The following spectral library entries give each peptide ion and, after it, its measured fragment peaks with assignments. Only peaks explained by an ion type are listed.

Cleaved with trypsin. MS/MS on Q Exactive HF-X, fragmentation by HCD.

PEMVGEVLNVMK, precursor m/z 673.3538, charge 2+
104.054/7 M immonium
129.104/25 y1-H2O
130.088/8 y1-NH3
147.115/17 y1
199.110/48 a2
203.124/7 int(MV-CO)
227.106/100 b2
228.137/10 int(LN)
231.117/11 int(MV)
278.156/13 y2
286.143/5 int(VGE)
358.148/54 b3
377.228/6 y3
429.220/13 a4
457.218/11 b4
491.271/14 y4
604.358/12 y5
643.286/5 b6
703.426/10 y6
742.349/5 b7
832.468/7 y7
889.492/56 y8
988.561/25 y9
1119.603/34 y10
1199.605/5 b11
1248.643/11 y11
ID confidence: very high